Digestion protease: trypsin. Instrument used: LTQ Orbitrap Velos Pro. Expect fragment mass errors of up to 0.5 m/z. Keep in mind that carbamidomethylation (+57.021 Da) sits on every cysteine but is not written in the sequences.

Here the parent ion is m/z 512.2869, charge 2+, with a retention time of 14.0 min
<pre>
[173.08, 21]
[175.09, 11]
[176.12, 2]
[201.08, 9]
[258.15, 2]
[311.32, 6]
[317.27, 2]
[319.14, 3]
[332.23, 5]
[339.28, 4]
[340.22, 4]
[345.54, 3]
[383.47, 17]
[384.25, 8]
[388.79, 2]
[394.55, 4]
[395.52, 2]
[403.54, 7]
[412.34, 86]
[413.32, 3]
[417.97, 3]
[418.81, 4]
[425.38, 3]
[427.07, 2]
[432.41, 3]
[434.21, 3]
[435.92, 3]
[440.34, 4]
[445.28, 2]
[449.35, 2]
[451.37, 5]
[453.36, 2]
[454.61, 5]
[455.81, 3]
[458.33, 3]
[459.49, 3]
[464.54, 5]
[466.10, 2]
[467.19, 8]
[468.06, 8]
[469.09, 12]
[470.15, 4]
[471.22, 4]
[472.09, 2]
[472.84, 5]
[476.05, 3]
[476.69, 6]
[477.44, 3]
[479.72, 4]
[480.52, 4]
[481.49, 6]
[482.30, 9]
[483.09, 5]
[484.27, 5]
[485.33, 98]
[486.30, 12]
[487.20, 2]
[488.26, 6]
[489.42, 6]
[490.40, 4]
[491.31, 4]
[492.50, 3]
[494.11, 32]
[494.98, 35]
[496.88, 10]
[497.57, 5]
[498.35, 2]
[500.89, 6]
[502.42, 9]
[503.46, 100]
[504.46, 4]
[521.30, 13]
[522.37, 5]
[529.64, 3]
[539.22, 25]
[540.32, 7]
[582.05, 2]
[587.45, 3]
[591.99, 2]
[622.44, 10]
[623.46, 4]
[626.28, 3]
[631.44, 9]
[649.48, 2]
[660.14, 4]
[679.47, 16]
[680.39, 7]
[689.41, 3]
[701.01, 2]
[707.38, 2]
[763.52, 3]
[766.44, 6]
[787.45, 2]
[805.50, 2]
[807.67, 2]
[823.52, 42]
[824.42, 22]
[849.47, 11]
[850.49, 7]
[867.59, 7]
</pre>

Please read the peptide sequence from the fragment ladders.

Precursor at m/z 512.2869 and 2+, hence neutral mass 1022.559 Da.

The y-ion series, read from the C-terminus, with a start of 19.018 (water plus a proton):
y1 175.09: +156.07 = R
y 485.33: +310.24 = tentatively F + Y, or M(+15.99) + Y, order unknown
y 622.44: +137.11 = H
y 679.47: +57.03 = G
y 766.44: +86.97 = S
y 823.52: +57.08 = G
Beyond the last y ion, up to the whole peptide (MH+): 200.05 = tentatively A + E, or L/I + S, or T + V, order unknown

b series, reading in from the N-terminus, initial value a proton (1.007):
b2 201.08: +200.07 = tentatively A + E, or L/I + S, or T + V, order unknown
b3 258.15: +57.07 = G
b 539.22: +281.07 = a gap that this step does not resolve
b 707.38: +168.16 = tentatively A + P, order unknown
b 849.47: +142.09 = a mass that would fit A + A
What is left from the last b ion to MH+ less water: 156.09 = R

Partial sequence: [gap 200.07]GSGH[gap 168.16][gap 142.09]R.

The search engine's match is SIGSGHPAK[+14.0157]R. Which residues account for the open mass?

200.07 = SI (calculated 200.116)
168.16 = PA (calculated 168.090)
142.09 = K[+14.0157] (calculated 142.111)
Whole peptide: calculated 1022.562 Da, measured 1022.559.

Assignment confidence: 90%
Matched peaks: [(175.09, "y(1)"), (485.33, "y(4)"), (622.44, "y(5)"), (679.47, "y(6)"), (766.44, "y(7)"), (823.52, "y(8)"), (412.34, "y(8)^2"), (469.09, "y(9)^2"), (201.08, "b(2)"), (258.15, "b(3)"), (539.22, "b(6)"), (707.38, "b(8)"), (849.47, "b(9)"), (805.50, "y(8)-18"), (521.30, "b(6)-18"), (689.41, "b(8)-18"), (173.08, "a(2)"), (503.46, "parent-18^2"), (486.30, "y(4) isotope"), (522.37, "b(6)-18 isotope"), (540.32, "b(6) isotope"), (623.46, "y(5) isotope"), (680.39, "y(6) isotope"), (824.42, "y(8) isotope"), (850.49, "b(9) isotope")]